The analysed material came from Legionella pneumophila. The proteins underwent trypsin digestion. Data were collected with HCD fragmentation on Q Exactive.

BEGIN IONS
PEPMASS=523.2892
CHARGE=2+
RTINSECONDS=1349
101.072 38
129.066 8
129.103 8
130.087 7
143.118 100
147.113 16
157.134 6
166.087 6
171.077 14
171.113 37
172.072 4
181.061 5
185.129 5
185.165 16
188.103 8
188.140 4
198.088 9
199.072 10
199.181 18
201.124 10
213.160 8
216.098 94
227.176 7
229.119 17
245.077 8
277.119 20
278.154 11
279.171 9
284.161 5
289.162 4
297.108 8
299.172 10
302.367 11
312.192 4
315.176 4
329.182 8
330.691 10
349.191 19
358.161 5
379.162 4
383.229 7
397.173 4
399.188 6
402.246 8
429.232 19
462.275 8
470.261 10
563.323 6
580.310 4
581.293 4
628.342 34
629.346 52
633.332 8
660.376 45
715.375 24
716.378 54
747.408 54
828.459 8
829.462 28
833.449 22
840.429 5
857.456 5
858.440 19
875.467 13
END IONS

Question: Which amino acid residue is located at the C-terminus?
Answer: Lysine (K).

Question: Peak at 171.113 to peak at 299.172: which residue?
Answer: The step is 128.059; glutamine (Q) has residue mass 128.059 and matches it.

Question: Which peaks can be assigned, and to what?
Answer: 101.072 (Imm-Q), 129.103 (y_1-H2O), 130.087 (y_1-NH3), 143.118 (a_2), 147.113 (y_1), 171.113 (b_2), 278.154 (y_2), 299.172 (b_3), 312.192 (internal PTL), 329.182 (internal LQS), 330.691 (y_6^2+), 349.191 (y_3), 383.229 (internal PTLA), 429.232 (y_8-H2O^2+), 462.275 (y_4), 563.323 (y_5), 660.376 (y_6), 747.408 (y_7), 857.456 (y_8-H2O), 858.440 (y_8-NH3), 875.467 (y_8)

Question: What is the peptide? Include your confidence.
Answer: GLQSPTLAMK
Posterior probability: 0.99
Other possibilities: nothing close

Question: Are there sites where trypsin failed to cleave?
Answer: No, none.

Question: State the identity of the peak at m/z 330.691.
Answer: m/z 330.691 is y_6^2+: the last 6 residues (PTLAMK), charge 2+.

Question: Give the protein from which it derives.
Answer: Rhodanese-like domain-containing protein (I8Y58_001798, A0AAN5KRK1), residues 101 to 110 (other genes whose proteins hold it: 2).